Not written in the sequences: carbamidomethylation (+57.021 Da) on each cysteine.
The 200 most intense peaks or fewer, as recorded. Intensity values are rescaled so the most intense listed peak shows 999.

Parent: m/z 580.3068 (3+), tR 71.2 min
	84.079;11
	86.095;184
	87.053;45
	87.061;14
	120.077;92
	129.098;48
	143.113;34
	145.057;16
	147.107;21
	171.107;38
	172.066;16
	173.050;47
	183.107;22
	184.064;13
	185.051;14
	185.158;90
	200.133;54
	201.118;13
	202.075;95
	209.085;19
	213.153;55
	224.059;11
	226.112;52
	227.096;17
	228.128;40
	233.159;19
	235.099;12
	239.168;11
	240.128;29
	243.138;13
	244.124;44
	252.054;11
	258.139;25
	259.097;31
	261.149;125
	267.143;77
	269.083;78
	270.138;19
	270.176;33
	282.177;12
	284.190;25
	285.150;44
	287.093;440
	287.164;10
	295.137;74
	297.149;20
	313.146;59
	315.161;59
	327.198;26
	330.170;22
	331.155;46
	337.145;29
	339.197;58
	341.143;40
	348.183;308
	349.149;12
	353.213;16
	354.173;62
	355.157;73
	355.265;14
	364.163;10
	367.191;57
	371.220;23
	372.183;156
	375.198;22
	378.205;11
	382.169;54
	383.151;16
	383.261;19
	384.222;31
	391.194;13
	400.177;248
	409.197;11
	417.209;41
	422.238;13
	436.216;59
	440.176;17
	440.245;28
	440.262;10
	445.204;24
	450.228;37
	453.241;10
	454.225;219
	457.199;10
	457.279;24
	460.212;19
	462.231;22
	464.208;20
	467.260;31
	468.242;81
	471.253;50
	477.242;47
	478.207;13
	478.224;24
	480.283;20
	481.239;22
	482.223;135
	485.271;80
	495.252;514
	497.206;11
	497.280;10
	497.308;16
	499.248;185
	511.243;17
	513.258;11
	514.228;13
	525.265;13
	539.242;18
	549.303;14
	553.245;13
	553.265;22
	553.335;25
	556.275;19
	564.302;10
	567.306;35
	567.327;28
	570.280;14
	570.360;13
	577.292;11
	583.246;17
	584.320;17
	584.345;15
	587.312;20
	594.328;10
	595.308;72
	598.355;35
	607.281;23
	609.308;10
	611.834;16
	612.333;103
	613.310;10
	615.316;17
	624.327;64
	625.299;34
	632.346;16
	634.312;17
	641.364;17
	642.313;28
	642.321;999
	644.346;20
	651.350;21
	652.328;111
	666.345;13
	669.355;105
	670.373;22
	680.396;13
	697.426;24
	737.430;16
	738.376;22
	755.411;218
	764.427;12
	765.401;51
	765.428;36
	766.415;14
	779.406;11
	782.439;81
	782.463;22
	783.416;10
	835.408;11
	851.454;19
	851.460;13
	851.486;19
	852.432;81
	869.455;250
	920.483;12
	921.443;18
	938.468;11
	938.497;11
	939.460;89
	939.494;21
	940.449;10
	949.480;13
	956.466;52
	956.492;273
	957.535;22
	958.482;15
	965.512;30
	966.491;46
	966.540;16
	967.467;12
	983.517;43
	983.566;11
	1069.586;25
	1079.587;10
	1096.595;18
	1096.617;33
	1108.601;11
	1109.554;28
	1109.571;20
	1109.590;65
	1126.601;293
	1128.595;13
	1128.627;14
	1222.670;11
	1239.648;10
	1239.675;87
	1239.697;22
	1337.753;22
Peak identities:
- immonium L/I, 86.095
- b3-H2O, 269.083
- b3, 287.093
- y5-NH3++, 313.146
- y3-NH3, 331.155
- y3, 348.183
- internal FSN, 349.149
- y6++, 378.205
- b4-H2O, 382.169
- b4-NH3, 383.151
- internal GNLV, 384.222
- b4, 400.177
- internal SNIF, 462.231
- a5, 471.253
- y4-H2O, 477.242
- y4-NH3, 478.224
- b5-H2O, 481.239
- b5-NH3, 482.223
- y4, 495.252
- b5, 499.248
- b6-H2O, 594.328
- b6-NH3, 595.308
- y11-NH3++, 611.834
- b6, 612.333
- y5-NH3, 625.299
- a7, 641.364
- y5, 642.321
- b7-H2O, 651.350
- b7-NH3, 652.328
- b7, 669.355
- y6-NH3, 738.376
- y6, 755.411
- b8-H2O, 764.427
- b8-NH3, 765.401
- b8-H2O isotope, 765.428
- b8, 782.439
- y7-H2O, 851.454
- b9-H2O, 851.460
- b9-NH3, 852.432
- y7, 869.455
- y8-H2O, 938.468
- y8-NH3, 939.460
- y8, 956.492
- b10-H2O, 965.512
- b10-NH3, 966.491
- b10, 983.517
- y9, 1069.586
- b11-NH3, 1079.587
- b11, 1096.617
- y10-NH3, 1109.554
- y10, 1126.601
- y11, 1239.675
Rank 1: DGNLVIGLSNIFFSNK at M+1 - 0.90
Theoretical neutral mass: 1736.9097 Da; Matched intensity: 58%; Bonds covered: 11 of 15; Order not fixed by the main ion series: D1-N3, S14-K16

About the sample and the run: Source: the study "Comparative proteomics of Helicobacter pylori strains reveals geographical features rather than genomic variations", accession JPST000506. Recorded for this sample: organism: Helicobacter pylori. The peptides result from digestion with trypsin.